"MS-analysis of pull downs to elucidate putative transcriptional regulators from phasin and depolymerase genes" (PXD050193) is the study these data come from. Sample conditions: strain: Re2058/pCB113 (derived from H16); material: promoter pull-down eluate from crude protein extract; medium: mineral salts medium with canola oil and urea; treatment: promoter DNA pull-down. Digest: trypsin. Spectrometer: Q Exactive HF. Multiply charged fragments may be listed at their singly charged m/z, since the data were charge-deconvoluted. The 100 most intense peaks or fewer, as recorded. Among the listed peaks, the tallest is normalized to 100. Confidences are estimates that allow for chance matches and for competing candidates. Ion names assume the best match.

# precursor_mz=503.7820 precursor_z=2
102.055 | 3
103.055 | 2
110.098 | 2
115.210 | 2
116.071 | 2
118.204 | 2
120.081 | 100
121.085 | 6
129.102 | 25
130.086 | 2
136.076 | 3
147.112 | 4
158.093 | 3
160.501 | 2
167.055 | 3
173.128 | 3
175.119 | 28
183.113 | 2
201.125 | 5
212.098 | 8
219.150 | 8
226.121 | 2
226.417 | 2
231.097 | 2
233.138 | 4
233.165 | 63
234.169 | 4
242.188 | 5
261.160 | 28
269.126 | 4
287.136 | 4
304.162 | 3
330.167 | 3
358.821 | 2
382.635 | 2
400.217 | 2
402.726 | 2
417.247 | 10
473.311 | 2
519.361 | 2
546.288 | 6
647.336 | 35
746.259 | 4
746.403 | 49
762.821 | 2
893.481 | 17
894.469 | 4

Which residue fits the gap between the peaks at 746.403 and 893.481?
The observed gap, 147.078, agrees with the residue mass of phenylalanine (F), 147.068.

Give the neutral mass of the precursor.
1005.549 Da, which is the difference m/z − 1.00728 multiplied by 2.

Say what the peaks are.
175.12 is y1 | 304.16 is y2 | 417.25 is y3 | 546.29 is y4 | 647.34 is y5 | 746.40 is y6 | 893.48 is y7 | 261.16 is b2 | 158.09 is y1-NH3 | 287.14 is y2-NH3 | 400.22 is y3-NH3 | 233.17 is a2 | 173.13 is VT-CO internal | 183.11 is VT-H2O internal | 201.13 is VT internal | 231.10 is TE internal | 330.17 is VTE internal | 102.06 is E immonium | 120.08 is F immonium | 121.09 is F immonium iso1 | 234.17 is a2 iso1

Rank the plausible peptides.
IFVTEIER
Probability correct: 0.99

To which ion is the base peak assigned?
The annotation at m/z 120.081 is F immonium, which stands for the immonium ion of phenylalanine.